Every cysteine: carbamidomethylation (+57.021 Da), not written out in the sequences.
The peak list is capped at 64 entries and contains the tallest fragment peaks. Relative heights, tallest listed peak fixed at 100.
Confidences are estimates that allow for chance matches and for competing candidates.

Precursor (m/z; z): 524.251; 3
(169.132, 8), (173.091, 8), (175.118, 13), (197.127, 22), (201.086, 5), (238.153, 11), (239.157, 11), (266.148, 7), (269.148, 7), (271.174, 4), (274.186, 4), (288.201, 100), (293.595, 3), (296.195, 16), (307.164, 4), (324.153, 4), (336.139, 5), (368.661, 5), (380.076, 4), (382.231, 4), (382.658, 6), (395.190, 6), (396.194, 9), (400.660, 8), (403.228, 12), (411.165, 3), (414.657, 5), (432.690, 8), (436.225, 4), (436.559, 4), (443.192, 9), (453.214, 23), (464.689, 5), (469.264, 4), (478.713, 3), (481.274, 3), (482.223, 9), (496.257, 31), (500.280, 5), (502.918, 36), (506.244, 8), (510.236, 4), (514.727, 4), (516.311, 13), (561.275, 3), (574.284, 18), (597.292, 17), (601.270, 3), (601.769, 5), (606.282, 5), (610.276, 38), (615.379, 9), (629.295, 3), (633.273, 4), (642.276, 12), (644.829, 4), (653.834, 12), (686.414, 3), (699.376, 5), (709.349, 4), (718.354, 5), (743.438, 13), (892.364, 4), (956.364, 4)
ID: AEISM(ox)LEGAVLDIR plus a calcium ion in place of two protons (+37.947 Da), site not determined [90%]
From protein: Glutathione S-transferase class-mu 26 kDa isozyme (P08515) | Protein positions: 90-103 | Taxon: Schistosoma japonicum | Precursor neutral mass: 1569.731 Da
Assigned peaks: a2 = 173.091, y1 = 175.118, b2 = 201.086, y2-17 = 271.174, y2 = 288.201, y3 = 403.228, parent-64^3 = 502.918, y4 = 516.311, y11-64^2 = 597.292, y5 = 615.379, y11^2 = 629.295, y6 = 686.414, y7 = 743.438, b9-64 = 892.364, b9 = 956.364

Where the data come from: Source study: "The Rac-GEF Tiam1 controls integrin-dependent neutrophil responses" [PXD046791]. Species of origin: Mus musculus. The study asks how the Rac-GEF Tiam1 controls neutrophil adhesion, migration and effector responses. Proteins binding nucleotide-free GST-Rac1-G15A were pulled down from fMLP-stimulated wild type and Tiam1 knockout mouse neutrophils and identified by mass spectrometry. Sample conditions: material: neutrophils; treatment: fMLP; bait GST-Rac1-G15A; extract: GST-Rac1-G15A pull-down, high-pH reversed-phase fractions. Proteolytic enzyme: trypsin. Fragmentation was carried out by HCD, with Orbitrap Fusion Lumos as the instrument.